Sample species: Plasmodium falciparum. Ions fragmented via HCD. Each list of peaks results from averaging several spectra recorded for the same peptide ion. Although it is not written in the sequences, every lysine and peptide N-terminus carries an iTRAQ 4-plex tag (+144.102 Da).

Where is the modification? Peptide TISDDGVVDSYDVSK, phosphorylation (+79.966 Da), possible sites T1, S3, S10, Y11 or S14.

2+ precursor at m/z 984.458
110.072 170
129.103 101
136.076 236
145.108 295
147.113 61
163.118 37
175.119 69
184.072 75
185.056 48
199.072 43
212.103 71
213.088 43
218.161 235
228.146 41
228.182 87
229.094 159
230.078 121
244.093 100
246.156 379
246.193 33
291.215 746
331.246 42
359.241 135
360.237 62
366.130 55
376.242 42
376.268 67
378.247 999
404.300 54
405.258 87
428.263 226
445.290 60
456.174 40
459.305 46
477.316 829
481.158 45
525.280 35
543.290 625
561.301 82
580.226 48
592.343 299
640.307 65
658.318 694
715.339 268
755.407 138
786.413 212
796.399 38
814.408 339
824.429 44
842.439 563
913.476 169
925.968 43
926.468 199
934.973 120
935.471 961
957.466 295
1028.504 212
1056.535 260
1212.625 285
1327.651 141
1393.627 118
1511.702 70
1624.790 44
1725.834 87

The modification is placed on S3, which gives TIS(ph)DDGVVDSYDVSK. For b1 at 246.156 and b2 at 359.241, S3 gives a match and placement on T1 gives none. Localization to S3 is in line with y6 at 842.439, y7 at 957.466 and y10 at 1212.625; localization to S10 is not. The ion evidence from y6 at 842.439, y7 at 957.466 and y10 at 1212.625 matches a modified S3 and not a modification on Y11.

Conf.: 99%
Peaks accounted for: 378.247 is y2 | 935.471 is parent-H3PO4++ | 477.316 is y3 | 291.215 is y1 | 658.318 is b5-H3PO4 | 543.290 is b4-H3PO4 | 842.439 is y6 | 246.156 is b1 | 814.408 is b7-H3PO4 | 592.343 is y4 | 957.466 is y7 | 145.108 is cleaved tag | 1212.625 is y10 | 715.339 is b6-H3PO4 | 1056.535 is y8 | 136.076 is immonium Y | 218.161 is a1 | 428.263 is b3-H3PO4 | 1028.504 is b9-H3PO4 | 913.476 is b8-H3PO4 | 1327.651 is y11 | 755.407 is y5 | 359.241 is b2 | 1393.627 is b12-H3PO4 | 1511.702 is y13-H3PO4 | 360.237 is y2-H2O | 366.130 is internal-DSY | 459.305 is y3-H2O | 481.158 is internal-DSYD | 824.429 is y6-H2O | 1624.790 is y14-H3PO4 | 331.246 is a2